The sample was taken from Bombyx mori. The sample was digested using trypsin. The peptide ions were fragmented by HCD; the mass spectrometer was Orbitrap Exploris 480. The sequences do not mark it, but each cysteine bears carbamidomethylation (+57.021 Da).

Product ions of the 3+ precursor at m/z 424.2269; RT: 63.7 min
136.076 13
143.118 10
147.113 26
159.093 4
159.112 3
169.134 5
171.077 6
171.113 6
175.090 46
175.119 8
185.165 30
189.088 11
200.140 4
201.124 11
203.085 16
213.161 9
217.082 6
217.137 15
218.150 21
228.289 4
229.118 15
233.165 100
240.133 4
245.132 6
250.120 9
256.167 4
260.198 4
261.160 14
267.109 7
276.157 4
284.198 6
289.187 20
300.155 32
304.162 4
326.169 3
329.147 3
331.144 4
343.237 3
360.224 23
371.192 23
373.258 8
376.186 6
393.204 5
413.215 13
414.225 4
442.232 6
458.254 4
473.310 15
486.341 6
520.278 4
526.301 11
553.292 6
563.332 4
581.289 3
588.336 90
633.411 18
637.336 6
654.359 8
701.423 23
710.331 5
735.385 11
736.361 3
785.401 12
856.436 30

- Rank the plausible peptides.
  AMLVAMQLHEK
Certainty: confident, 99%

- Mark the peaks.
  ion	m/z
y1	147.113
y2	276.157
y3	413.215
y4	526.301
y5	654.359
y6	785.401
y6(2+)	393.204
y7	856.436
b2	203.085
y5-NH3	637.336
a2	175.090
internal LVA	284.198
internal AMQ	331.144
Looks chimeric with: FIDIAAAK/2 at m/z 424.75, with y2 218.150, b2 261.160, y3 289.187, y4 360.224, b3 376.186, y5 473.310, y6 588.336, y7 701.423